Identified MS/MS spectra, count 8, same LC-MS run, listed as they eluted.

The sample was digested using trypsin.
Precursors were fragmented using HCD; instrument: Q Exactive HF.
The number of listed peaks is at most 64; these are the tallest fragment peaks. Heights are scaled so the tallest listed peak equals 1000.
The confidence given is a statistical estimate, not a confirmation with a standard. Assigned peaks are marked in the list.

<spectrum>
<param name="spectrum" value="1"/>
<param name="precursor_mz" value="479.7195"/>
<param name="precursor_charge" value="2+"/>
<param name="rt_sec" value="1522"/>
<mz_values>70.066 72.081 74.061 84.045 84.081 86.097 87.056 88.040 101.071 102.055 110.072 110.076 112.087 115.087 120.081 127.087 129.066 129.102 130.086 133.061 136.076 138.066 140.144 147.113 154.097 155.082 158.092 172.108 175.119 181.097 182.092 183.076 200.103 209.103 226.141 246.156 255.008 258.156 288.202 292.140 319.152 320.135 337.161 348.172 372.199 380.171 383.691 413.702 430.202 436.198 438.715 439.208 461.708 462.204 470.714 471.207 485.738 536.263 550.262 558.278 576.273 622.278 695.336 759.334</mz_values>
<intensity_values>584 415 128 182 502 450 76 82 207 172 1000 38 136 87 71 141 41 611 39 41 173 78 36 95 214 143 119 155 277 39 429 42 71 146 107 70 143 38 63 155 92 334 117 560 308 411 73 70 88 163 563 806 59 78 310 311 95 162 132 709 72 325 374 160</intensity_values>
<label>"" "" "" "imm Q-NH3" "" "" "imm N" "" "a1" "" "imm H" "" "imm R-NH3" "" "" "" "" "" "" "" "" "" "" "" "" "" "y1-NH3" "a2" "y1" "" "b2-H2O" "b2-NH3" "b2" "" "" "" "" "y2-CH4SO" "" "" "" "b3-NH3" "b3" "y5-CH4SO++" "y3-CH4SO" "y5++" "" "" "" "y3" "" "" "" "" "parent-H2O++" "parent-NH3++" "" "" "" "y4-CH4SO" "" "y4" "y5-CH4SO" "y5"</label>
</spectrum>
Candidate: QAHWNM(+15.99)R (confidence 0.98)
Modifications: oxidation on M6
Calculated monoisotopic mass: 957.4239 Da
Bond coverage: 4 of 6

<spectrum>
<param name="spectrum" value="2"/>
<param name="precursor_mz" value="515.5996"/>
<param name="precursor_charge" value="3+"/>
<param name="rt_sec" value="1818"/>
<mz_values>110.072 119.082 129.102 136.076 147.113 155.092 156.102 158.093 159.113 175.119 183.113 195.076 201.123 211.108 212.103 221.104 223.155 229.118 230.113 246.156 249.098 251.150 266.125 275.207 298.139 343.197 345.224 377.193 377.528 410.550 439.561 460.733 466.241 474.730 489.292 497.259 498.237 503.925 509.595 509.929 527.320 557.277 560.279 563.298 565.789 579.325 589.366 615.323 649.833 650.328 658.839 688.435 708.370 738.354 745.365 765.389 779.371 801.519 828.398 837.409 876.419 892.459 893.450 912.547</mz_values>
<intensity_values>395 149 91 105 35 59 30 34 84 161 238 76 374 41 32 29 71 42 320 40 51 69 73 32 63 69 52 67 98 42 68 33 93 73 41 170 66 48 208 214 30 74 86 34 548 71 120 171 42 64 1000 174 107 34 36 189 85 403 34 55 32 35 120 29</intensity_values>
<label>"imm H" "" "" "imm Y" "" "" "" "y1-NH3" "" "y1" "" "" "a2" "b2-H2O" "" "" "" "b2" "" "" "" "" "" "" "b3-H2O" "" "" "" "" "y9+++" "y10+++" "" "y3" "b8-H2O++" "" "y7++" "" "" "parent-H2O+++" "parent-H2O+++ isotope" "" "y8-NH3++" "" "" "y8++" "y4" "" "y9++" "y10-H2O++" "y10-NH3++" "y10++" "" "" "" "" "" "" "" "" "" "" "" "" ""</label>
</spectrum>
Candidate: EVSVHREEIYQR (confidence 0.99)
Modifications: none
Calculated monoisotopic mass: 1543.7743 Da
Bond coverage: 7 of 11
Likely also present: TQLVSNLKK, 2+, precursor 515.82. Ions: y1 147.113, b2 230.113, y2 275.207, b3 343.197, y5 589.366, y6 688.435, y7 801.519

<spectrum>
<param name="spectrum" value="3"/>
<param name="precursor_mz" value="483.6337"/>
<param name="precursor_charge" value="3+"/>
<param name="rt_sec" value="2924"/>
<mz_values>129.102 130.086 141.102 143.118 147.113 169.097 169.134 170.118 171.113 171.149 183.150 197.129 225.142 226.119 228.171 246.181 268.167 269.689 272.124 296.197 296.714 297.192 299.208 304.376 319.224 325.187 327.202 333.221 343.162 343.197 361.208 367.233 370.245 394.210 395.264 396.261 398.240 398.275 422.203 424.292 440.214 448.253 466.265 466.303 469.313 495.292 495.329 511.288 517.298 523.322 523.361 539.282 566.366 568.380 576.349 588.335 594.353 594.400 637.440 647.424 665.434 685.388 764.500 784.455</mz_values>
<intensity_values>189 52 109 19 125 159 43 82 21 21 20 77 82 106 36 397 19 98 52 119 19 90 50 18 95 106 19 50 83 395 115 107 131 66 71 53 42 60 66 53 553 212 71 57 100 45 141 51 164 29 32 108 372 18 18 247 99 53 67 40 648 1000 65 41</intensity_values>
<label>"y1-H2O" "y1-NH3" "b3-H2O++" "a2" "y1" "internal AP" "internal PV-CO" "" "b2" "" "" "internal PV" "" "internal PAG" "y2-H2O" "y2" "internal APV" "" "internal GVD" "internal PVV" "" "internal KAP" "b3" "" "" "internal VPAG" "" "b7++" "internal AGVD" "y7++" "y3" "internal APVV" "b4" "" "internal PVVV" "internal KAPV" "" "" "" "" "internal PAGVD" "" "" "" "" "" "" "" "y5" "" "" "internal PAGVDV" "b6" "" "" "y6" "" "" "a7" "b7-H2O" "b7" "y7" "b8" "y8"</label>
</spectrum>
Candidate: VAKAPVVVPAGVDVK (confidence 0.99)
Modifications: none
Calculated monoisotopic mass: 1447.8762 Da
Bond coverage: 11 of 14

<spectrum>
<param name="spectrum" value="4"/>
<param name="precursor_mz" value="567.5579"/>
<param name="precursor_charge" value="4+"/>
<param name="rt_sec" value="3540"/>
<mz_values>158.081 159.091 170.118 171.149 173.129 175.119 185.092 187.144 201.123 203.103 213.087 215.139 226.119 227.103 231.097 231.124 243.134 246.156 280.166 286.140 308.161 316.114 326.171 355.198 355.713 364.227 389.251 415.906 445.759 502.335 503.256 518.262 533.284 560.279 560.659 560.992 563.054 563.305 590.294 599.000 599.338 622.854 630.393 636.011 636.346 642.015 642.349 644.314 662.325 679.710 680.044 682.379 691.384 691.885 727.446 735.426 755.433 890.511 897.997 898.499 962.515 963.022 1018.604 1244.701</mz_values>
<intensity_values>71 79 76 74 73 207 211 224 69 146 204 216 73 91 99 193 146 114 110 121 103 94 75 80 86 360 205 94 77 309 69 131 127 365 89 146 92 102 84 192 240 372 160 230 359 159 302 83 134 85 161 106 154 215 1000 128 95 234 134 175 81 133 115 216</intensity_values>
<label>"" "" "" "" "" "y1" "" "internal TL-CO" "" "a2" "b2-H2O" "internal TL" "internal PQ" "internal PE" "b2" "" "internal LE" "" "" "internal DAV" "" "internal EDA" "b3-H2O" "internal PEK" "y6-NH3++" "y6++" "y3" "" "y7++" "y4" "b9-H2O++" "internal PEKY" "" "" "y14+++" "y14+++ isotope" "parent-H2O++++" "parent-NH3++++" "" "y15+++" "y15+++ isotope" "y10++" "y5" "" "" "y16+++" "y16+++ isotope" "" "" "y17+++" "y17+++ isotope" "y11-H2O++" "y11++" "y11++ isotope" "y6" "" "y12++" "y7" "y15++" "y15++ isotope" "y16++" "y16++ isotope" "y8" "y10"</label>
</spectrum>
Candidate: ETLEDAVKHPEKYPQLTIR (confidence 0.99)
Modifications: none
Calculated monoisotopic mass: 2266.1957 Da
Bond coverage: 14 of 18

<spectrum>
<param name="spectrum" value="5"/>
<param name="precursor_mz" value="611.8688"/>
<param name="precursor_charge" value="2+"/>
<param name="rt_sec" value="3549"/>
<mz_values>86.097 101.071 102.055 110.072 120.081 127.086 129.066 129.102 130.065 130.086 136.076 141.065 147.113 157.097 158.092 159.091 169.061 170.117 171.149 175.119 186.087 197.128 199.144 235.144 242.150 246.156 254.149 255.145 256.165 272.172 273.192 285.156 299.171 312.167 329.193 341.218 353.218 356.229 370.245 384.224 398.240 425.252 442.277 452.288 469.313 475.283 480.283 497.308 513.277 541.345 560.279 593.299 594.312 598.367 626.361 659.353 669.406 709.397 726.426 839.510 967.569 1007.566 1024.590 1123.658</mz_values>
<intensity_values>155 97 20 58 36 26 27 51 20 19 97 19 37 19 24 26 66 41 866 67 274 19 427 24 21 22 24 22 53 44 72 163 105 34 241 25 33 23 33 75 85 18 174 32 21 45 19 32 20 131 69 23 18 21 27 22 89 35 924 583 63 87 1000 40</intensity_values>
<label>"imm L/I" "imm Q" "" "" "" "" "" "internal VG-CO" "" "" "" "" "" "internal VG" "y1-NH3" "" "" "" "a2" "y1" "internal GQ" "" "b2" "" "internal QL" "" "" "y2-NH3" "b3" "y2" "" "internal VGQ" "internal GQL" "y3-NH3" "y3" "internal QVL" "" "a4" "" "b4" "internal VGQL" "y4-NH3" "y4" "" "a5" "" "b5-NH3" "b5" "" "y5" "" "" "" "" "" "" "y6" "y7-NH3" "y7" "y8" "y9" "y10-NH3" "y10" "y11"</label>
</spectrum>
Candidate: VVGQLGQVLGPR (confidence 0.99)
Modifications: none
Calculated monoisotopic mass: 1221.7194 Da
Bond coverage: 11 of 11

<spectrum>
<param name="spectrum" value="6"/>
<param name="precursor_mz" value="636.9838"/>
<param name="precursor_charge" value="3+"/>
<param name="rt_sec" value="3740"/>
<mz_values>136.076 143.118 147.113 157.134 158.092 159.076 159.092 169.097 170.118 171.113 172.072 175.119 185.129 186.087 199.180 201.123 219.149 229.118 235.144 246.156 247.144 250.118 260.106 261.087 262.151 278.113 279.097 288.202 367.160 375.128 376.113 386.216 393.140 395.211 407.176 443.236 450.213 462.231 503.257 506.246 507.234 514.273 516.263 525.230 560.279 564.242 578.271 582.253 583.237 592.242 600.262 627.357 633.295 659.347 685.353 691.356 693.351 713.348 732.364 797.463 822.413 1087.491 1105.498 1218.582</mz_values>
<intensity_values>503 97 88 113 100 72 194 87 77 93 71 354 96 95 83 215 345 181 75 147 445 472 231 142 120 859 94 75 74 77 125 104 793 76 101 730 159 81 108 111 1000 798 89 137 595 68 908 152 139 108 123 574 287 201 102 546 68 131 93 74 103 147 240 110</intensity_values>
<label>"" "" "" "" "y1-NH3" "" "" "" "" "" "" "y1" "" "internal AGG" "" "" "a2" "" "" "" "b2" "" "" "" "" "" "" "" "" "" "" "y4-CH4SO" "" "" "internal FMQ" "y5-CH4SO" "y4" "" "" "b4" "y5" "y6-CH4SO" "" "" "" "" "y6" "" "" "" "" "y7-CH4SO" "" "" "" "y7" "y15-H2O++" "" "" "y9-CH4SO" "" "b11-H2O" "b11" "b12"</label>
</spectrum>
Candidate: VFMQPASEGTGIIAGGAM(+15.99)R (confidence 0.90)
Modifications: oxidation on M18
Calculated monoisotopic mass: 1907.9234 Da
Bond coverage: 8 of 18

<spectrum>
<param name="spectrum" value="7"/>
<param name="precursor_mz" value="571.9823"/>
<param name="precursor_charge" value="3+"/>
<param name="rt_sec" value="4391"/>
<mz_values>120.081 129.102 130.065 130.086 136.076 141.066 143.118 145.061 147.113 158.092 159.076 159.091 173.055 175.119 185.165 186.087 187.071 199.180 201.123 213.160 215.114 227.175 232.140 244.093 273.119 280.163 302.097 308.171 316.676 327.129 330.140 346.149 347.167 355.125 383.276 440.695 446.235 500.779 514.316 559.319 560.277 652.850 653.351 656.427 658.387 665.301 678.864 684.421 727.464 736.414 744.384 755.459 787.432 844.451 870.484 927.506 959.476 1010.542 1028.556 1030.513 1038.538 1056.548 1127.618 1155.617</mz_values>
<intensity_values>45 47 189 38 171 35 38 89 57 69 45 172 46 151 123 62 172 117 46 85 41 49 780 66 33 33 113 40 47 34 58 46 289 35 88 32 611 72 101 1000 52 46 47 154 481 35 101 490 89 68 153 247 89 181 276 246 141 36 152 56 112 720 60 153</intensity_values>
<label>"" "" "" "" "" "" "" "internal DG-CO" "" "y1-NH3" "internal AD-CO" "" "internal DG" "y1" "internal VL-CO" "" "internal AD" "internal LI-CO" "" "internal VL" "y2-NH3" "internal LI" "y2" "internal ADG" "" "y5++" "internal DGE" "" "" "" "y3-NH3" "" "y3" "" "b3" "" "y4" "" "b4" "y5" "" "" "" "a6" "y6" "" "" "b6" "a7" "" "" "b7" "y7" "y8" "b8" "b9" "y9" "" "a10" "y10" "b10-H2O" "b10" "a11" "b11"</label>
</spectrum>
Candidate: RLIMGLADGEVLVDGR (confidence 0.99)
Modifications: none
Calculated monoisotopic mass: 1712.9243 Da
Bond coverage: 12 of 15

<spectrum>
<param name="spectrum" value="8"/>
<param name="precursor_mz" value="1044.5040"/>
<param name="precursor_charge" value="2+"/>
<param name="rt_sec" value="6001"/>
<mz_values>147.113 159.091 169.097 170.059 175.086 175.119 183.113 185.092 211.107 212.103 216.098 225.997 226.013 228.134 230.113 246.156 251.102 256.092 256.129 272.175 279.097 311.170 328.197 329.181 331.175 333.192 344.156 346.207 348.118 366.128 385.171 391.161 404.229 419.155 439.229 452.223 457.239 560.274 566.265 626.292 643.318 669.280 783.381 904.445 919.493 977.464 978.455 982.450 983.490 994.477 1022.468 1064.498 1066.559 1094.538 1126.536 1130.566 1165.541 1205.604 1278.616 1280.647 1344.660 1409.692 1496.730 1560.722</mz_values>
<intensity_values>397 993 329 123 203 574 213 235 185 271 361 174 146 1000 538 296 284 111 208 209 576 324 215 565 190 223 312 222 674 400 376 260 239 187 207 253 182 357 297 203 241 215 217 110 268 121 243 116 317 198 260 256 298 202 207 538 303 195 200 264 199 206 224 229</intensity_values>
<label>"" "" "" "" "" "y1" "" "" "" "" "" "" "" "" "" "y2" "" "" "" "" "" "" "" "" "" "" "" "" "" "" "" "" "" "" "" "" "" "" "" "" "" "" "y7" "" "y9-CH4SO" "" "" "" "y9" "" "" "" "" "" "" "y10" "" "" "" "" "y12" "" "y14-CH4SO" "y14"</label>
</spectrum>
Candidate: LAQTNSEDVFSLAM(+15.99)TAFAR (confidence 0.90)
Modifications: oxidation on M14
Calculated monoisotopic mass: 2086.9994 Da
Bond coverage: 7 of 18